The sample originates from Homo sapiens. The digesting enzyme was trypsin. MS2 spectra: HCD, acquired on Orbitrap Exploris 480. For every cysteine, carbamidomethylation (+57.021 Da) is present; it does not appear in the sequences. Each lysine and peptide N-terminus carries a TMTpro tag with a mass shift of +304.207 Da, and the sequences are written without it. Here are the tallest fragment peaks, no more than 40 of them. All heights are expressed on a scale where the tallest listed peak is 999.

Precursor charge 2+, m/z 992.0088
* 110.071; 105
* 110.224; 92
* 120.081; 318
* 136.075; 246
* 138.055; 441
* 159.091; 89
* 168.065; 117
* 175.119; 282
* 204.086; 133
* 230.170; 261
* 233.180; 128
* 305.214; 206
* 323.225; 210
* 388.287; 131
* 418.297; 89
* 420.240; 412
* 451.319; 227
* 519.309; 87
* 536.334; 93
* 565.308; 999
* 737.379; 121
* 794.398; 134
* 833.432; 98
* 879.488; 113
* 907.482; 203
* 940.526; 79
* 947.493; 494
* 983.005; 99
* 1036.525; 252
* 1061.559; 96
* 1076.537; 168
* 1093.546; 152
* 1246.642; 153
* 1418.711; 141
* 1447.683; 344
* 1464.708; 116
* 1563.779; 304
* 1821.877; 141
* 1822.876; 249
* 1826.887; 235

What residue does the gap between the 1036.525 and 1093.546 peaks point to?
Difference 57.021, in line with glycine (G) (residue mass 57.021).

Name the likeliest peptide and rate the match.
#1 DVW[Dioxidation]GIEGPIDAAFTR: high, 90%

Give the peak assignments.
120.081: imm F | 159.091: imm W | 175.119: y_1 | 305.214: whole tag | 420.240: b_1 | 519.309: b_2 | 565.308: y_5 | 737.379: b_3 | 794.398: b_4 | 879.488: a_5 | 907.482: b_5 | 947.493: y_9 | 983.005: p-H2O++ | 1036.525: b_6 | 1076.537: y_10 | 1093.546: b_7 | 1246.642: y_12 | 1418.711: b_10 | 1447.683: y_13-NH3 | 1464.708: y_13 | 1563.779: y_14